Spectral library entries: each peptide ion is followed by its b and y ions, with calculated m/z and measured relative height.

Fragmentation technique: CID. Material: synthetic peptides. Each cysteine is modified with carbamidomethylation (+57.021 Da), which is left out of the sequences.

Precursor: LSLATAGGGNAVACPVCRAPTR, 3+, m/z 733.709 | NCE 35
314.207	2	b3
385.245	4	b4
444.257	1	y4
478.758	3	y8²⁺
486.292	3	b5
557.329	9	b6
558.774	6	y9²⁺
594.292	4	y10²⁺
600.358	5	y5
614.351	3	b7
643.826	3	y11²⁺
671.372	2	b8
679.345	4	y12²⁺
764.877	8	y14²⁺
793.388	20	y15²⁺
821.899	96	y16²⁺
857.417	78	y17²⁺
907.941	100	y18²⁺
913.474	1	b11
943.460	47	y19²⁺
1000.002	13	y20²⁺
1043.518	5	y21²⁺

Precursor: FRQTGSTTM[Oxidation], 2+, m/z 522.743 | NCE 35
166.053	22	y1
267.101	35	y2
304.177	17	b2
368.149	22	y3
432.235	22	b3
440.220	13	b8²⁺
455.181	22	y4
512.202	30	y5
533.283	26	b4
590.305	26	b5
613.250	17	y6
677.337	43	b6
741.308	13	y7
778.384	57	b7
879.432	100	b8

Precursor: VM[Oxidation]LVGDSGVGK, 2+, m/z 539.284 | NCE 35
204.134	4	y2
247.111	25	b2
360.224	32	y4
447.256	12	y5
459.264	20	b4
489.750	15	y10²⁺
516.285	3	b5
562.283	4	y6
619.305	57	y7
631.312	5	b6
718.373	48	y8
831.457	100	y9
874.434	6	b9
931.455	1	b10
978.492	2	y10

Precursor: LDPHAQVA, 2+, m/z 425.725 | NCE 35
189.123	9	y2
229.118	42	b2
267.637	1	b5²⁺
311.669	4	y6²⁺
317.182	2	y3
326.171	2	b3
331.666	6	b6²⁺
381.201	100	b7²⁺
388.219	4	y4
463.230	6	b4
534.267	6	b5
622.331	78	y6
662.326	18	b6
737.358	4	y7
761.394	10	b7

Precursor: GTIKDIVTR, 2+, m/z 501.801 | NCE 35
175.119	8	y1
272.160	6	b3
276.167	8	y2
366.224	25	y6²⁺
375.235	13	y3
400.255	2	b4
422.766	39	y7²⁺
473.290	7	y8²⁺
488.319	45	y4
515.282	13	b5
603.346	100	y5
628.366	5	b6
727.435	4	b7
731.441	50	y6
828.483	6	b8
844.525	5	y7

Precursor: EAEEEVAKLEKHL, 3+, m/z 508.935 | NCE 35
201.087	11	b2
269.161	6	y2
330.130	5	b3
384.242	3	y6²⁺
397.256	3	y3
419.761	6	y7²⁺
443.711	3	b8²⁺
459.172	5	b4
469.295	8	y8²⁺
500.253	6	b9²⁺
526.298	2	y4
533.816	9	y9²⁺
588.215	3	b5
598.338	80	y10²⁺
639.382	5	y5
662.859	82	y11²⁺
687.283	2	b6
697.352	6	b12²⁺
698.378	100	y12²⁺
758.320	3	b7

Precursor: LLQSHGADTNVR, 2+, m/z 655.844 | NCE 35
227.175	4	b2
274.187	2	y2
355.234	6	b3
388.230	2	y3
435.215	19	y8²⁺
442.266	4	b4
478.731	12	y9²⁺
489.278	54	y4
542.760	31	y10²⁺
568.788	2	b11²⁺
579.325	24	b5
599.302	24	y11²⁺
604.305	18	y5
636.346	8	b6
675.342	14	y6
707.383	7	b7
732.363	100	y7
822.410	39	b8
869.422	41	y8
923.458	1	b9
956.454	48	y9
1037.501	2	b10
1084.513	10	y10
1136.569	7	b11